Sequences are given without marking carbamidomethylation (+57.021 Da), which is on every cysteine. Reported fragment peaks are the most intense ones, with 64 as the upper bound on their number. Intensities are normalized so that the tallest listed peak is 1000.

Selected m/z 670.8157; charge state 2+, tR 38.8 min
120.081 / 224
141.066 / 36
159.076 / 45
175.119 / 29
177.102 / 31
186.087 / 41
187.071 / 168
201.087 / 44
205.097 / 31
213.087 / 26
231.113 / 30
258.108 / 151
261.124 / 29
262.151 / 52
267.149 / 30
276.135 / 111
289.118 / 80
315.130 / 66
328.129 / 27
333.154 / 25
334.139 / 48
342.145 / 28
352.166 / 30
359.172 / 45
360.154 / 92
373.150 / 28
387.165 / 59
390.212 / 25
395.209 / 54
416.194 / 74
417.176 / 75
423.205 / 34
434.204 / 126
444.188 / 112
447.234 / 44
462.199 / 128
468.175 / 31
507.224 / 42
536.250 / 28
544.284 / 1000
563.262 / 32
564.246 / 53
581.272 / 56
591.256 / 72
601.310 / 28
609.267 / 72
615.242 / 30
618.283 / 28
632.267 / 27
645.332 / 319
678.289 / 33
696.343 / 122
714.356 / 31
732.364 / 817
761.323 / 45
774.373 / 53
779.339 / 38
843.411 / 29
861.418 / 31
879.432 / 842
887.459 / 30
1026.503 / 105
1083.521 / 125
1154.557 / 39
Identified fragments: 544.284 [y6] | 879.432 [y9] | 732.364 [y8] | 645.332 [y7] | 120.081 [imm. F] | 187.071 [b2] | 258.108 [b3] | 462.199 [b5] | 434.204 [a5] | 1083.521 [y11] | 444.188 [b5-H2O] | 276.135 [int(AGF)] | 1026.503 [y10] | 591.256 [b6-H2O] | 609.267 [b6] | 315.130 [b4] | 581.272 [a6] | 262.151 [y2] | 159.076 [a2] | 201.087 [int(Q[Deamidated]A)] | 447.234 [y5] | 186.087 [int(GGA)] | 1154.557 [y12] | 779.339 [b8-H2O] | 423.205 [int(AGFF)] | 678.289 [b7-H2O] | 861.418 [y9-H2O] | 205.097 [int(GF)] | 714.356 [y8-H2O] | 177.102 [int(GF-CO)] | 352.166 [int(GFF)] | 175.119 [y1] | 390.212 [y4]
Best candidate: GQ[Deamidated]AGFFSTPGGASR - almost certain
Chemical formula: C58H85N17O20
Theoretical neutral mass: 1339.6157 Da
Share of listed intensity explained: 79%
Cleavages seen: 11 of 13
Protein: Exocyst complex component 8 (EXOC8, Q8IYI6)
Residues: 135-148
Species: Homo sapiens
Observed mass: 1339.617 Da
Residues the ladder does not order: G1-Q2, G11-A12

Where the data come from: Organism(s): Homo sapiens. Protease: trypsin. Ion dissociation was performed by HCD.